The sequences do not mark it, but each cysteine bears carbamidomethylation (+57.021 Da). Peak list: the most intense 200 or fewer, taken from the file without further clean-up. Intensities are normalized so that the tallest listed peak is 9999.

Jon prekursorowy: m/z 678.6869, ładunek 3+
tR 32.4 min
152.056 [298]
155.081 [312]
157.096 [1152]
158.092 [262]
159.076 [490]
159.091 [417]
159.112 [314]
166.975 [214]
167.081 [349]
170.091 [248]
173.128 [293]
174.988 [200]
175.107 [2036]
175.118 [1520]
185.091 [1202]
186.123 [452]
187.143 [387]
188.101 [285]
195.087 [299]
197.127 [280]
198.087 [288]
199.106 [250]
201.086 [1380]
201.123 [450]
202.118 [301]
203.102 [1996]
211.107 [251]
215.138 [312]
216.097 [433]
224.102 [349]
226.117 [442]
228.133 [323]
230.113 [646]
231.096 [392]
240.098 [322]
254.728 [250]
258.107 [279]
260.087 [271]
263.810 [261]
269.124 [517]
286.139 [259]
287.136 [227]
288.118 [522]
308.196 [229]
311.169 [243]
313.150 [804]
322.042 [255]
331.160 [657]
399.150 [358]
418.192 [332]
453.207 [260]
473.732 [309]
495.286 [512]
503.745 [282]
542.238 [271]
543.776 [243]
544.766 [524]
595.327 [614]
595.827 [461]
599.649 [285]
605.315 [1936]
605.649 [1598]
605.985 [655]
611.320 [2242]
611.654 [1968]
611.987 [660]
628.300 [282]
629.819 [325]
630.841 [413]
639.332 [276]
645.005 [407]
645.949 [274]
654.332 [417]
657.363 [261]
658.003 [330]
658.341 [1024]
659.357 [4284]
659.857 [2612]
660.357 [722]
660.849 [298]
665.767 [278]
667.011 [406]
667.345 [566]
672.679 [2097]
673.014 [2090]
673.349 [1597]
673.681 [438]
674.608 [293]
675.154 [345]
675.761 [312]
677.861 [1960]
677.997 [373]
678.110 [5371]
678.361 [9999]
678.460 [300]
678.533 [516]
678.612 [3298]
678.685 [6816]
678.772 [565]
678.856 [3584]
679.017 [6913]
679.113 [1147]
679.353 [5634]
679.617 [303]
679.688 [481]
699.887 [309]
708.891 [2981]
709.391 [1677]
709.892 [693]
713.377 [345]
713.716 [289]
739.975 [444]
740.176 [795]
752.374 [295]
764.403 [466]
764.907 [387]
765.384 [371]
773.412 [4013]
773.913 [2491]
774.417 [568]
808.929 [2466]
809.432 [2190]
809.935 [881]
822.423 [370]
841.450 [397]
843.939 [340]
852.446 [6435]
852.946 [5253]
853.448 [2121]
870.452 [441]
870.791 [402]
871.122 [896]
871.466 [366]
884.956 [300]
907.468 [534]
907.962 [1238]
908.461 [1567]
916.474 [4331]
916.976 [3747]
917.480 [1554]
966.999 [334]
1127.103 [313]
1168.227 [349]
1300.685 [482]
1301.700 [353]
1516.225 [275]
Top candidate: TTQSAEVGAAETTLTELRR
How sure: secure, 99%
Molecular formula: C83H144N26O33 | Error: -0.0 ppm | Termini: one end was not made by the enzyme
Peaks accounted for: 157.096: int. VG; 158.092: y1-NH3; 159.076: int. SA; 175.107: a2; 175.118: y1; 185.091: b2-H2O; 187.143: int. TL-CO; 188.101: int. QS-CO; 197.127: int. TL-H2O; 198.087: int. QS-H2O; 201.086: int. AE; 202.118: int. TQ-CO; 203.102: b2; 215.138: int. TL; 216.097: int. QS; 228.133: int. VGA; 230.113: int. TQ; 231.096: int. ET; 269.124: int. QSA-H2O; 286.139: int. EVG; 287.136: int. QSA; 288.118: int. SAE; 313.150: b3-H2O; 331.160: b3; 418.192: b4; 495.286: y8++; 595.327: y10++; 595.827: y10++ 13C; 611.320: y17+++; 611.654: y17+++ 13C; 611.987: y17+++ 13C2; 630.841: y11++; 645.005: y18+++; 657.363: y5-NH3; 659.357: y12++; 659.857: y12++ 13C; 660.357: y12++ 13C2; 672.679: precursor-H2O+++; 673.014: precursor-H2O+++ 13C; 673.349: precursor-H2O+++ 13C2; 673.681: precursor-H2O+++ 13C3; 678.685: precursor+++; 679.017: precursor+++ 13C; 679.353: precursor+++ 13C2; 679.688: precursor+++ 13C3; 699.887: y13-H2O++; 708.891: y13++; 709.391: y13++ 13C; 709.892: y13++ 13C2; 764.403: y14-H2O++; 764.907: y14-H2O++ 13C; 773.412: y14++; 773.913: y14++ 13C; 774.417: y14++ 13C2; 808.929: y15++; 809.432: y15++ 13C; 809.935: y15++ 13C2; 843.939: y16-NH3++; 852.446: y16++; 852.946: y16++ 13C; 853.448: y16++ 13C2; 907.468: y17-H2O++; 907.962: y17-NH3++; 908.461: y17-NH3++ 13C; 916.474: y17++; 916.976: y17++ 13C; 917.480: y17++ 13C2; 966.999: y18++; 1300.685: y12-NH3

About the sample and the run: Proteins were subjected to digestion with trypsin. Fragmentation method: HCD.